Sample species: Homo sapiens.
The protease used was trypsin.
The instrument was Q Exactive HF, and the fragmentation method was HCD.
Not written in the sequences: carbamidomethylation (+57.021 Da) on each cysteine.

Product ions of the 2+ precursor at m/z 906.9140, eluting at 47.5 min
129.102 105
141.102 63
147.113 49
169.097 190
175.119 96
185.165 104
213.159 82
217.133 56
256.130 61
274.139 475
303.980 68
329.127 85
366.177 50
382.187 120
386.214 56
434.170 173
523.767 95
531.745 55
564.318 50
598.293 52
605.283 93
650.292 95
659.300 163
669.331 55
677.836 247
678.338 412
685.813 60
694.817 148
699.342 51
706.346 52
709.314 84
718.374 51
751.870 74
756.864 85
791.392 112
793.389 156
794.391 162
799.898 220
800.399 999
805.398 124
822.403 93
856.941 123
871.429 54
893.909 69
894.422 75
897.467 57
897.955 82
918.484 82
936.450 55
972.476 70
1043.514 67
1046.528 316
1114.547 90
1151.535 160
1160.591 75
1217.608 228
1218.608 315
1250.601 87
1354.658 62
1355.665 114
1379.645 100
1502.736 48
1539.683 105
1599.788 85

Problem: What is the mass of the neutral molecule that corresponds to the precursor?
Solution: 1811.813 Da, found by subtracting 1.00728 from the m/z and multiplying the difference by 2.

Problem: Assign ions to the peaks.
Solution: 274.139 y3 +PAS, 434.170 y4 +C, 366.177 b3 +HDI, 709.314 b6 +IDD, 822.403 b7 +I, 936.450 b8 +N, 1151.535 b11 +SGA, 1250.601 b12 +V, 1379.645 b13 +E, 1539.683 b14 +C, 256.130 y3-H2O, 531.745 b10-H2O²⁺

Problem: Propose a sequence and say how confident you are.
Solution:
- HDIIDDINSGAVECPAS - 99%

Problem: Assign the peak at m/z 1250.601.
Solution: The peak at m/z 1250.601 comes from b12, that is, the first 12 residues (HDIIDDINSGAV), charge 1+.